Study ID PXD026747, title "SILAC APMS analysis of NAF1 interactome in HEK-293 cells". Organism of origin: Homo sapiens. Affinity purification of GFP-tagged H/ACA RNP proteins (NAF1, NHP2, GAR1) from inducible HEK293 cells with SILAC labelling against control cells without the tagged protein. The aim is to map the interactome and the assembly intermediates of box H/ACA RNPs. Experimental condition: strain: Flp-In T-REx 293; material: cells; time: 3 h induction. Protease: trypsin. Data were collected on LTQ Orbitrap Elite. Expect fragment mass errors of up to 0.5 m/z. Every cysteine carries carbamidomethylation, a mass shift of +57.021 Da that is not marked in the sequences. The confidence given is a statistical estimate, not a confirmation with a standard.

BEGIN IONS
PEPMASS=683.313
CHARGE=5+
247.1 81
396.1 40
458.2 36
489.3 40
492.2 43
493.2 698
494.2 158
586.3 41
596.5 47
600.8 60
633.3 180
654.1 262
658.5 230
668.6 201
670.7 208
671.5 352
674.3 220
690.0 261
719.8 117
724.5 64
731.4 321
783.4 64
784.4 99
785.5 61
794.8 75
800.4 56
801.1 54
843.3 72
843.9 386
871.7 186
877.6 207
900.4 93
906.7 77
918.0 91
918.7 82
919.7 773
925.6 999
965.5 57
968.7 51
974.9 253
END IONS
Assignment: SCHGR(+6.02)PPPQHFYNSEHM(+15.99)VSQETSGFPSQR(+6.02) (0.70); something else (0.30)
Observed mass: 3411.529 Da
Peak labels:
- 493.2: y4
- 871.7: y15 2+
- 494.2: y4 M+1
- 784.4: y7
- 247.1: y4 2+
- 785.5: y7 M+1
- 586.3: b5-H2O
- 396.1: y3